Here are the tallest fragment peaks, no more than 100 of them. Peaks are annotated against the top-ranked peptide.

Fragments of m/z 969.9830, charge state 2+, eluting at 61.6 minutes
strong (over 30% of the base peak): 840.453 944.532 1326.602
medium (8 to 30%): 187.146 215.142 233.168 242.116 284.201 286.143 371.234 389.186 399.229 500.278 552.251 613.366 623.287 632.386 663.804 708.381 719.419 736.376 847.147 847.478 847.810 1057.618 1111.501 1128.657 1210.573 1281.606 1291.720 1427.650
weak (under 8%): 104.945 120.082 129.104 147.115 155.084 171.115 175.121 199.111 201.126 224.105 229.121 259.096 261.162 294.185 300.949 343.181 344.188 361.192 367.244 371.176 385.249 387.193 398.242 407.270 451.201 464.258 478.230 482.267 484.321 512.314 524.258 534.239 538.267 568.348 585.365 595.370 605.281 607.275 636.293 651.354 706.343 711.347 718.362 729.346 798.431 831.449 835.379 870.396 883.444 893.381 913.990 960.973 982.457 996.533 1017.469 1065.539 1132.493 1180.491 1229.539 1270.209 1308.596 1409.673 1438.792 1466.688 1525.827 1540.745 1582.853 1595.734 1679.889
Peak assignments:
120.082,imm. F
129.104,y1-H2O
147.115,y1
201.126,a2
229.121,b2
284.201,int(IGL)
286.143,b3
371.234,a4
385.249,int(GLLT)
399.229,b4
484.321,a5
512.314,b5
585.365,a6
613.366,b6
636.293,y6
663.804,y12 2+
870.396,y8
960.973,precursor-H2O 2+
1017.469,y9
1132.493,y10
1229.539,y11
1308.596,y12-H2O
1326.602,y12
1427.650,y13
1540.745,y14
Rank 1: DIGLLTPPDFSFSDTADK
Chance of being right: 99%
Could also be: nothing close
PTMs: none
Molecular formula: C87H131N19O31
Theoretical neutral mass: 1937.9258 Da
Precursor error: +13.2 ppm
Observed mass: 1937.951 Da
Residues the ladder does not order: D1-I2, S11-F12, S13-D17
Likely co-fragmented peptide: IFPGSFYALPQSPQLFK, charge 2, m/z 970.53; its peaks: b2 261.162, y2 294.185, y3 407.270, y5 632.386, y6 719.419, y7 847.478, b8 883.444, y8 944.532, b9 996.533, y9 1057.618, y10 1128.657, y11 1291.720, y12 1438.792, y13 1525.827, y14 1582.853

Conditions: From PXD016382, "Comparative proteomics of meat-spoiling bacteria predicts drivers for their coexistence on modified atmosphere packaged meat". Recorded for this sample: material: bacterial cells; medium: meat simulation medium; time: exponential growth phase. Protease: trypsin. Fragment spectra were generated by HCD and measured on Q Exactive HF-X.